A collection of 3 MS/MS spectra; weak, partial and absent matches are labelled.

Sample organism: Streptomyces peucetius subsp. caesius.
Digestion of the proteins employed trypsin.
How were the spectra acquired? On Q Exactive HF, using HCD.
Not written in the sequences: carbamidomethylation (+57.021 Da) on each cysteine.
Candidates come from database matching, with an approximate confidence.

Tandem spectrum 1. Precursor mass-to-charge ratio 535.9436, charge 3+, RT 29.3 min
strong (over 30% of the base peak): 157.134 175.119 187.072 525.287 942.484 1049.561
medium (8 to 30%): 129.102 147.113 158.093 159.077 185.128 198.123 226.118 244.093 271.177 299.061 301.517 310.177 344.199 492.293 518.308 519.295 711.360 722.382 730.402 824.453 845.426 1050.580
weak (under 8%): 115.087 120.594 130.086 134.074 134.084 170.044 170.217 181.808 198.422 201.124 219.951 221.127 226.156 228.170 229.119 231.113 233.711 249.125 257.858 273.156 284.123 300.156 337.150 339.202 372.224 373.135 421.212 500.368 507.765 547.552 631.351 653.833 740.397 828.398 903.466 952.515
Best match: ALDAGEPQISGKEYK
Chance of being right: 0.70
Other possibilities: ALDAGEPQLSGKEYK, probability 0.25
I/L variants: identical fragment masses.
Peak assignments under the best match:
147.113 → y1 +K
310.177 → y2 +Y
711.360 → y6
824.453 → y7 +I
952.515 → y8 +Q
1049.561 → y9 +P
525.287 → y9^2+
653.833 → y12^2+ +AGE
185.128 → b2 +AL
300.156 → b3 +D
129.102 → y1-H2O
130.086 → y1-NH3
421.212 → y3-H2O
157.134 → a2
244.093 → int DAG
273.156 → int SGK
284.123 → int GEP
339.202 → int PQI
373.135 → int DAGE

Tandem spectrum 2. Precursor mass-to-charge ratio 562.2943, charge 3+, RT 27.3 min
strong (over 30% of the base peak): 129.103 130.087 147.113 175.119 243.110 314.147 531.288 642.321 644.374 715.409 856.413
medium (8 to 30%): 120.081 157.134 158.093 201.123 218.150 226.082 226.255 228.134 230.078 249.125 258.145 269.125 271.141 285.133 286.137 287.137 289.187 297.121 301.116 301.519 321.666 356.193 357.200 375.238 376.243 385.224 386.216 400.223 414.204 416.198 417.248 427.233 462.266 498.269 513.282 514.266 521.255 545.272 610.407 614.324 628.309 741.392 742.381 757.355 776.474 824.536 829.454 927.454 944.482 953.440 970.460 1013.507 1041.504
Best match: VERQEVDNALNQAAK
Chance of being right: 0.99
Molecular formula: C69H117N23O26; Calculated monoisotopic mass: 1683.8540 Da; Precursor mass error: +4.2 ppm; Intensity explained: 71%; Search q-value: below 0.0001; Order not fixed by the main ion series: V1-R3
Peak assignments:
147.113 → y1 +K
218.150 → y2 +A
289.187 → y3 +A
417.248 → y4 +Q
531.288 → y5 +N
644.374 → y6 +L
715.409 → y7 +A
829.454 → y8 +N
944.482 → y9 +D
385.224 → b3 +VER
513.282 → b4 +Q
642.321 → b5 +E
321.666 → b5^2+
741.392 → b6 +V
856.413 → b7 +D
970.460 → b8 +N
1041.504 → b9 +A
521.255 → b9^2+
129.103 → y1-H2O
130.087 → y1-NH3
400.223 → y4-NH3
514.266 → y5-NH3
927.454 → y9-NH3
953.440 → b8-NH3
201.123 → a2
614.324 → a5
1013.507 → a9
228.134 → int LN
230.078 → int DN
243.110 → int NQ
271.141 → int QAA
301.116 → int DNA
314.147 → int NQA
356.193 → int LNQ
427.233 → int ALNQ

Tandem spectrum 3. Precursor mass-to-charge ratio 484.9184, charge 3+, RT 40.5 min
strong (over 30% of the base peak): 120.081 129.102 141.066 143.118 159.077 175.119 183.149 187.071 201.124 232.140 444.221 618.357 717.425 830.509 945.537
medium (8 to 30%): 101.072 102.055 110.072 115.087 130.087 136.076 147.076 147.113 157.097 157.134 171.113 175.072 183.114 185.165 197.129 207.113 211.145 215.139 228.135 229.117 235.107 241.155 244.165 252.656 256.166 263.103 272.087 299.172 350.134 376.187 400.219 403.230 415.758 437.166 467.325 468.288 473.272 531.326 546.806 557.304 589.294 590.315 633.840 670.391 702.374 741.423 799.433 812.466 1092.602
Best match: ADSSFDIVSKVER
Chance of being right: 0.99
Molecular formula: C62H101N17O23; Calculated monoisotopic mass: 1451.7256 Da; Precursor mass error: +5.3 ppm; Intensity explained: 42%; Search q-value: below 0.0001; Order not fixed by the main ion series: A1-D2, V11-E12
Peak assignments:
175.119 → y1 +R
403.230 → y3 +VE
531.326 → y4 +K
618.357 → y5 +S
717.425 → y6 +V
830.509 → y7 +I
415.758 → y7^2+
945.537 → y8 +D
473.272 → y8^2+
1092.602 → y9 +F
546.806 → y9^2+
633.840 → y11^2+ +SS
187.071 → b2 +AD
159.077 → a2
350.134 → int SFD
376.187 → int FDI
437.166 → int DSSF
102.055 → immonium E
120.081 → immonium F